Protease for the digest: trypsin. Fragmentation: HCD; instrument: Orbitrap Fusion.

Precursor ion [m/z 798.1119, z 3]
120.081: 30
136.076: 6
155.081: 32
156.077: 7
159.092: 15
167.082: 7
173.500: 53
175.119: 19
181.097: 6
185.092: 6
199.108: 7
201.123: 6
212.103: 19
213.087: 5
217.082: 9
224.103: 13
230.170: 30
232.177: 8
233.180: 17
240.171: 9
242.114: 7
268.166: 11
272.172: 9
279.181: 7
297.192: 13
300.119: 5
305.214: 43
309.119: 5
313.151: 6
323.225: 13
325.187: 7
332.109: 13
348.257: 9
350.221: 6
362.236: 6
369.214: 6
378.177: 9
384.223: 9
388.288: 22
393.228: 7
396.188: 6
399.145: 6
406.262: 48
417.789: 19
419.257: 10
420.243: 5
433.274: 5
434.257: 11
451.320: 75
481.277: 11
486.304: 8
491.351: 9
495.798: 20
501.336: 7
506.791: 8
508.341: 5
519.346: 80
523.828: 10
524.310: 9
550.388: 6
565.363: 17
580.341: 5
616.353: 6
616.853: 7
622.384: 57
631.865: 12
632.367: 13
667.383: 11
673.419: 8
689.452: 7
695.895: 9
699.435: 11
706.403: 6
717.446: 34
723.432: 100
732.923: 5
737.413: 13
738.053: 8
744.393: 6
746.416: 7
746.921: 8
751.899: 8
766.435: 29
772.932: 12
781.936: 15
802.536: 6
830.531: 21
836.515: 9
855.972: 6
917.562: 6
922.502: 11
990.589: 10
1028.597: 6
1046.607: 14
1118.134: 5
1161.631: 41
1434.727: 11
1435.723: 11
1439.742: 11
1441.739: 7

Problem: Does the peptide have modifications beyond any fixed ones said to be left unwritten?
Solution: Yep: a TMTpro tag on the N-terminus and a TMTpro tag on K18.

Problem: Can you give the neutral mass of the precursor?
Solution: Computed: 2391.314 Da. Method: (m/z − 1.00728) × 3.

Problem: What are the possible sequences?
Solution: (tmtpro)-TLPTLSEDPSGPGITGNK(tmtpro)
Est. probability: 0.99
Other contenders: n/a

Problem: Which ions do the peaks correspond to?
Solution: 723.432 (y4); 519.346 (b2); 451.320 (y1); 622.384 (y3); 406.262 (b1); 305.214 (whole tag); 1161.631 (b8); 717.446 (b4); 155.081 (internal GP); 830.531 (b5); 495.798 (y7 2+); 212.103 (internal GPG); 565.363 (y2); 1046.607 (b7); 224.103 (internal PSG-H2O); 332.109 (internal SED); 699.435 (b4-H2O); 268.166 (internal PGI); 990.589 (y7); 836.515 (y5); 524.310 (y8 2+); 217.082 (internal SE); 491.351 (a2); 501.336 (b2-H2O); 167.082 (internal PS-H2O); 325.187 (internal GPGI); 242.114 (internal PSG); 199.108 (internal PT); 616.853 (y10 2+ isotope); 689.452 (a4); 616.353 (y10 2+); 201.123 (internal LS); 396.188 (internal PSGPG); 185.092 (internal PS); 706.403 (y4-NH3); 802.536 (a5); 1028.597 (b7-H2O); 369.214 (internal PGIT); 917.562 (b6); 181.097 (internal PT-H2O); 213.087 (internal DP); 300.119 (internal DPS)

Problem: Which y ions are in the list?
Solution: y1, y2, y3, y4, y5, y7, y8 and y10.

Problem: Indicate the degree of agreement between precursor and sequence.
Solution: The m/z should be 798.1120 in theory, so the error is -0.2 ppm.

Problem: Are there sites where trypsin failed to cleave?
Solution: There are none.

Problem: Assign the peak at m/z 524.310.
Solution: m/z 524.310 is identified as y8 2+, representing the last 8 residues (GPGITGNK), charge 2+.